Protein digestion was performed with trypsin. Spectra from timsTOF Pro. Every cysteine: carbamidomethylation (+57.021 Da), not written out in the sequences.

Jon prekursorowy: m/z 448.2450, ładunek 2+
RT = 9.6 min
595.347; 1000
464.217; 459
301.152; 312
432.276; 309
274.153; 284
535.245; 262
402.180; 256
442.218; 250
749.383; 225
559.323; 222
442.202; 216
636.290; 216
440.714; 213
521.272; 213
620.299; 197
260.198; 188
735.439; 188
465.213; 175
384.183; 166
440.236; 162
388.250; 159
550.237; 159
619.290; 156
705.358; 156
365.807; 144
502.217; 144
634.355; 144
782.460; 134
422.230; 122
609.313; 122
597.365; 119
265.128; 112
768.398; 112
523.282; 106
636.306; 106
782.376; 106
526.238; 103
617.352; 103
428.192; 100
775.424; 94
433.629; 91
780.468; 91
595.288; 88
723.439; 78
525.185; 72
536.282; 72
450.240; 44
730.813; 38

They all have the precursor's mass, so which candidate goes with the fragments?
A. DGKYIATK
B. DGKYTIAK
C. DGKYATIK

Chosen: C (DGKYATIK). The matched b and y ions number 7 for A, 7 for B and 10 for C.

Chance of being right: 90%
Fragment assignments:
| m/z | ion |
|---|---|
| 260.198 | y2 |
| 432.276 | y4 |
| 595.347 | y5 |
| 723.439 | y6 |
| 780.468 | y7 |
| 301.152 | b3 |
| 464.217 | b4 |
| 535.245 | b5 |
| 636.306 | b6 |
| 749.383 | b7 |